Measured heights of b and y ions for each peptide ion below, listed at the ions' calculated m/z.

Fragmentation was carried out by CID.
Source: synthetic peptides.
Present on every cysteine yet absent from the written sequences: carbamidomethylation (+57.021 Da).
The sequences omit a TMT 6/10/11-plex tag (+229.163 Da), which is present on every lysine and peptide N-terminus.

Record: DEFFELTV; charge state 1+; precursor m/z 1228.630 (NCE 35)
pk 345.1971 3 b1
pk 474.2397 17 b2
pk 621.3082 30 b3
pk 768.3766 43 b4
pk 897.4192 100 b5
pk 1010.5032 86 b6
pk 1111.5509 52 b7

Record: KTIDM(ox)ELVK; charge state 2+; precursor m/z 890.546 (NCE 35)
pk 359.2390 1 y4(2+)
pk 376.2757 27 y1
pk 458.7970 2 b4(2+)
pk 475.3441 11 y2
pk 587.4281 16 b1
pk 588.4282 22 y3
pk 596.8361 3 b6(2+)
pk 653.3781 7 b7(2+)
pk 688.4758 6 b2
pk 702.9123 8 b8(2+)
pk 717.4708 4 y4
pk 801.5599 28 b3
pk 864.5062 44 y5
pk 916.5868 100 b4
pk 979.5331 4 y6
pk 1063.6222 2 b5
pk 1092.6172 3 y7
pk 1192.6648 8 b6
pk 1193.6649 15 y8
pk 1305.7489 6 b7
pk 1404.8173 15 b8

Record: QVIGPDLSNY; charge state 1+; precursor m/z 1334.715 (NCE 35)
pk 457.2972 32 b2
pk 570.3813 60 b3
pk 627.4027 27 b4
pk 708.3199 5 y6
pk 724.4555 1 b5
pk 765.3414 9 y7
pk 839.4824 100 b6
pk 878.4254 13 y8
pk 952.5665 33 b7
pk 977.4938 8 y9
pk 1039.5985 27 b8
pk 1153.6415 42 b9

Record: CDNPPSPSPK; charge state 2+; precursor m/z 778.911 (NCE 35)
pk 376.2757 9 y1
pk 390.2009 10 b1
pk 469.7791 9 y7(2+)
pk 473.3285 42 y2
pk 505.2278 82 b2
pk 560.3605 5 y3
pk 584.3140 9 y9(2+)
pk 619.2708 79 b3
pk 657.4133 41 y4
pk 716.3235 26 b4
pk 744.4453 13 y5
pk 813.3763 3 b5
pk 841.4981 33 y6
pk 900.4083 23 b6
pk 938.5508 100 y7
pk 997.4611 2 b7
pk 1052.5938 46 y8
pk 1084.4930 19 b8
pk 1167.6207 6 y9
pk 1181.5459 1 b9

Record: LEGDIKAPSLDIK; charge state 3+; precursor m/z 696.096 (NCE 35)
pk 343.2543 7 b1
pk 376.2757 12 y1
pk 451.2814 2 y6(2+)
pk 472.2969 12 b2
pk 486.8000 2 y7(2+)
pk 489.3598 83 y2
pk 529.3184 2 b3
pk 557.8472 39 b6(2+)
pk 593.3658 70 b7(2+)
pk 604.3867 13 y3
pk 641.8922 5 b8(2+)
pk 644.3453 84 b4
pk 665.4290 11 y8(2+)
pk 685.4082 8 b9(2+)
pk 717.4708 6 y4
pk 721.9709 100 y9(2+)
pk 741.9503 11 b10(2+)
pk 757.4293 4 b5
pk 779.4844 4 y10(2+)
pk 799.4637 90 b11(2+)
pk 804.5028 4 y5
pk 807.9952 24 y11(2+)
pk 856.0057 10 b12(2+)
pk 872.5165 25 y12(2+)
pk 901.5556 45 y6
pk 972.5927 12 y7
pk 1114.6873 2 b6
pk 1185.7244 4 b7
pk 1442.9347 2 y9

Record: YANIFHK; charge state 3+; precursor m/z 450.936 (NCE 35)
pk 257.1710 49 y2(2+)
pk 330.7052 20 y3(2+)
pk 376.2757 64 y1
pk 387.2472 3 y4(2+)
pk 393.2336 2 b1
pk 464.2707 3 b2
pk 479.7872 1 y6(2+)
pk 488.2661 20 b6(2+)
pk 513.3347 100 y2
pk 578.3136 43 b3
pk 660.4031 14 y3
pk 691.3976 71 b4
pk 838.4661 35 b5

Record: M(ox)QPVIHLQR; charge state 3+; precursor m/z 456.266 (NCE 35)
pk 175.1190 6 y1
pk 277.1639 44 y4(2+)
pk 303.1775 15 y2
pk 333.7059 27 y5(2+)
pk 377.2056 5 b1
pk 416.2616 54 y3
pk 431.7665 12 y7(2+)
pk 476.2678 27 b6(2+)
pk 505.2642 81 b2
pk 532.8098 6 b7(2+)
pk 553.3205 100 y4
pk 596.8391 9 b8(2+)
pk 666.4045 96 y5
pk 701.3854 35 b4
pk 765.4730 4 y6
pk 814.4694 19 b5
pk 862.5258 2 y7